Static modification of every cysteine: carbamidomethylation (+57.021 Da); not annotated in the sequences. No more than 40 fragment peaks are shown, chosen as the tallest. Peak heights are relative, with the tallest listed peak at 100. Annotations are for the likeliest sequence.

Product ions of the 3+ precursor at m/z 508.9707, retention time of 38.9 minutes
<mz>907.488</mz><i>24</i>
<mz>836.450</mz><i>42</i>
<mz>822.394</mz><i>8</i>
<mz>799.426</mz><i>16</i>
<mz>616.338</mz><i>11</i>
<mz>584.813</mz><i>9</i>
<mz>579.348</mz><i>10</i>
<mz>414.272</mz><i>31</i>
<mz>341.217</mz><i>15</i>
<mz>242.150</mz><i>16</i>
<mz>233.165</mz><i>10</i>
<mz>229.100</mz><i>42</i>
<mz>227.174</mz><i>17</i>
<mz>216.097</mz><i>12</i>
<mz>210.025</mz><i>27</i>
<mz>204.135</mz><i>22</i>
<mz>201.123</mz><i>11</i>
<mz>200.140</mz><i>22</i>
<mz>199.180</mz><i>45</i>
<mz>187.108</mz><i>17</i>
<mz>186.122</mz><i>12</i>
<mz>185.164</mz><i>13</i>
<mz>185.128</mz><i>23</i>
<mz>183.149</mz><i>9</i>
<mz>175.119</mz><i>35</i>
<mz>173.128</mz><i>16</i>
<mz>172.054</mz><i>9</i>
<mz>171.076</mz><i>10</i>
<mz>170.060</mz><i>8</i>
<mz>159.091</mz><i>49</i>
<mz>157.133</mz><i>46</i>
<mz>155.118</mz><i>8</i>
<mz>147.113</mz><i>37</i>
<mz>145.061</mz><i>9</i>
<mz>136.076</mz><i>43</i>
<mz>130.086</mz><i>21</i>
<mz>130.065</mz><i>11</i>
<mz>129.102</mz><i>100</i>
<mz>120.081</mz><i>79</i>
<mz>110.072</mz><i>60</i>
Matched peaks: y1-H2O at 129.10, a2 at 199.18, y1 at 147.11, y4 at 414.27, y2 at 204.14, y1-NH3 at 130.09, b2 at 227.17, y2-NH3 at 187.11, y2-H2O at 186.12, b5-H2O at 579.35, y11-NH3 2+ at 584.81
Peptide call: ILIQEGTKDIPLGK
Confidence in the match: 90%
Other candidates: none
Mods: none; Molecular formula: C69H121N17O21; Precursor mass error: -1.3 ppm; Bond coverage: 4 of 13; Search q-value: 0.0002; From protein: Acetyltransferase component of pyruvate dehydrogenase complex (RRG08_019310, A0AAE1D205); Species: Elysia crispata; Observed mass: 1523.890 Da; Order taken from the database: I3-I10, P11-L12

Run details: Species: Elysia crispata. Recorded for this sample: material: mucus; time: adult. The proteins had been digested by trypsin. The mass spectrometer used was Q Exactive, with HCD as the fragmentation method.